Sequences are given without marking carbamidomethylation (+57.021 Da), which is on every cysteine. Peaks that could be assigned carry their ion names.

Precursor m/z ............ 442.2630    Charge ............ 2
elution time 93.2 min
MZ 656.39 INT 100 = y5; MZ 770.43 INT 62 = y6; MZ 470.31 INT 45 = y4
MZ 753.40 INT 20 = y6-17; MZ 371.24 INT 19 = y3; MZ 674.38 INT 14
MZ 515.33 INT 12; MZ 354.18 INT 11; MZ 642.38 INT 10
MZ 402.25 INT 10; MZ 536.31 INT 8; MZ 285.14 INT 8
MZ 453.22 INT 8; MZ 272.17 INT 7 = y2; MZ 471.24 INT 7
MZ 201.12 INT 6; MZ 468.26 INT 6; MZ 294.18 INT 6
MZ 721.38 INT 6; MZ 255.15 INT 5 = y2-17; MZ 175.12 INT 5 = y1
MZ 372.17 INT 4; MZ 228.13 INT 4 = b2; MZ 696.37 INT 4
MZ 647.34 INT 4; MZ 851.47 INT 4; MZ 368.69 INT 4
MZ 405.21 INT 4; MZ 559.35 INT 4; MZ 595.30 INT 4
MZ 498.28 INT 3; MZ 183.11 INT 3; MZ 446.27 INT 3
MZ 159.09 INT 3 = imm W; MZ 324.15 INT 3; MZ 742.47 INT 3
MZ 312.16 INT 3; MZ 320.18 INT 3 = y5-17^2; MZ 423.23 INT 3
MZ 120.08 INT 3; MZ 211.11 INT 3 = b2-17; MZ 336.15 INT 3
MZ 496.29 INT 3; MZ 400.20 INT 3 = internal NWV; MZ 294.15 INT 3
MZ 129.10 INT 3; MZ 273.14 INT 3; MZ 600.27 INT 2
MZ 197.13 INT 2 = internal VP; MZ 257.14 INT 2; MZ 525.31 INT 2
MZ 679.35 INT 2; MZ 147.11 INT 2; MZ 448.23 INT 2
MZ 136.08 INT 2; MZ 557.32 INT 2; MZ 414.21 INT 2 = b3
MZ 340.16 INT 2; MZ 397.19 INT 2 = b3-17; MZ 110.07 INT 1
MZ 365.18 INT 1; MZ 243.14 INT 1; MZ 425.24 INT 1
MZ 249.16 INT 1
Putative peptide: INWVVPR 99%
Modifications: none | Molecular formula: C42H66N12O9 | Calculated mass: 882.5076 Da | Mass error: +4.4 ppm | Cleavages seen: 6 of 6 | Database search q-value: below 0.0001 | From protein: Putative transmembrane protein (BN1205_025590, B6KJ93) | Position in protein: 297-303 | Species: Toxoplasma gondii | Order not shown by the fragments: none

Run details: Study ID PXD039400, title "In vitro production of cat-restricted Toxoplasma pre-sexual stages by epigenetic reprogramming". Species listed for the study: Homo sapiens and Toxoplasma gondii RH. Sample conditions: strain: RH AP2XII-1 mAID / AP2XI-2 mAID; material: infected human foreskin fibroblast cells; genotype: AP2XII-1 and AP2XI-2 conditional double knockdown (auxin-inducible degron); treatment: indole-3-acetic acid (AP2 depletion); time: 48 h; medium: DMEM with 10% fetal bovine serum. The digest was prepared with trypsin. MS instrument: Q Exactive HF.